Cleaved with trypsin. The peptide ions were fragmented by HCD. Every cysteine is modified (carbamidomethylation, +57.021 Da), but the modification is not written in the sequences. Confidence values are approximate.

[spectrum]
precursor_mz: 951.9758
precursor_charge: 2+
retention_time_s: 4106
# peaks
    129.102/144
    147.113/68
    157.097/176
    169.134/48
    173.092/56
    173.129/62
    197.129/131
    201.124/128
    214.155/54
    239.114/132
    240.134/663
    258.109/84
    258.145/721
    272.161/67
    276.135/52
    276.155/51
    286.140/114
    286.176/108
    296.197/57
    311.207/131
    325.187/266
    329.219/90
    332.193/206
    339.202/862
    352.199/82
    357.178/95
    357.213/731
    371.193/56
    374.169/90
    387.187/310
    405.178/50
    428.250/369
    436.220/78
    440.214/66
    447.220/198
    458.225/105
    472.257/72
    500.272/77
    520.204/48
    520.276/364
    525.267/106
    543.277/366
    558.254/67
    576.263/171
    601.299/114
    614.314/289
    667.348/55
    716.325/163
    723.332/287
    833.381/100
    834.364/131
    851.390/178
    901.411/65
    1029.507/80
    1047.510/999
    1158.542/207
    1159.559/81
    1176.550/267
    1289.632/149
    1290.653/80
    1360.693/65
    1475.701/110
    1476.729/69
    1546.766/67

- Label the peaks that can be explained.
  147.11,y1
332.19,y3
447.22,y4
576.26,y5
723.33,y6
851.39,y7
1047.51,y9
1176.55,y10
1289.63,y11
1475.70,y13
157.10,b1
258.15,b2
357.21,b3
428.25,b4
543.28,b5
614.31,b6
558.25,y5-18
833.38,y7-18
834.36,y7-17
1029.51,y9-18
1158.54,y10-18
240.13,b2-18
339.20,b3-18
525.27,b5-18
129.10,a1
329.22,a3
169.13,int. PV-28
173.13,int. TV-28
197.13,int. PV
201.12,int. TV
258.11,int. ADA
272.16,int. TVA
276.14,int. QF
286.14,int. VAD
325.19,int. PVQ
357.18,int. VADA
371.19,int. ADAL
387.19,int. TVAD
405.18,int. QFE
472.26,int. PVQF
520.20,int. QFED
601.30,int. PVQFE
716.33,int. PVQFED

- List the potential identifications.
  [Carbamyl]-LTVADALEPVQFEDGQK
Estimated probability: 0.99